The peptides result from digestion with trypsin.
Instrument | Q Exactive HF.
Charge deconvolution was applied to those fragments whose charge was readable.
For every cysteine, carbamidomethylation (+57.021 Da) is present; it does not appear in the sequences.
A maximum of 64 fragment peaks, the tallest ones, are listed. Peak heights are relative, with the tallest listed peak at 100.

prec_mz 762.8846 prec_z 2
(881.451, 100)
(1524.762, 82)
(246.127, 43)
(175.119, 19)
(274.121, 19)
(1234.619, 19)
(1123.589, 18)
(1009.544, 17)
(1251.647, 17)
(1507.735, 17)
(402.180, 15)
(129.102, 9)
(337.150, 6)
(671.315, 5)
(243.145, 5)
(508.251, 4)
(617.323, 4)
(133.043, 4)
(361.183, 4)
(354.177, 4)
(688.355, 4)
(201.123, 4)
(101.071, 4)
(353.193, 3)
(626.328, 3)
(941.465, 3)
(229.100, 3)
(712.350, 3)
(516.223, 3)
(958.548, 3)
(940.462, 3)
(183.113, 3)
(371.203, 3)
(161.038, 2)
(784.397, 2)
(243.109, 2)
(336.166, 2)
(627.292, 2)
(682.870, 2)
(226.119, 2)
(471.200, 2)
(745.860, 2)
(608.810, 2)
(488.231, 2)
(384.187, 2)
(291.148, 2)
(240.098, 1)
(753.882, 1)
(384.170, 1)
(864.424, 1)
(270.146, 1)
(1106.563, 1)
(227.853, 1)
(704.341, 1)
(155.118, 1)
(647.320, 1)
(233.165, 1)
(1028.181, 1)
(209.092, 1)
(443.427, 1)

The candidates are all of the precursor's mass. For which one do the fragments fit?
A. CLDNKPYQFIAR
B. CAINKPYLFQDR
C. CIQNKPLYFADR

C. The matched b and y ions number 5 for A, 2 for B and 14 for C.

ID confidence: 99%
Peak labels:
881.45 → y7
1524.76 → prec
246.13 → a2
175.12 → y1
274.12 → b2
1234.62 → y10-NH3
1123.59 → y9
1009.54 → y8
1251.65 → y10
402.18 → b3
671.32 → y5
243.15 → int NK
508.25 → y4
617.32 → y10-H2O^2+
133.04 → a1
361.18 → y3
101.07 → imm(Q)
626.33 → y10^2+
516.22 → b4
371.20 → int QNK
784.40 → y6
243.11 → int QN
627.29 → b5-NH3
682.87 → y11^2+
488.23 → a4
384.19 → y6-NH3^2+
753.88 → prec-H2O^2+
384.17 → b3-H2O
864.42 → y7-NH3
1106.56 → y9-NH3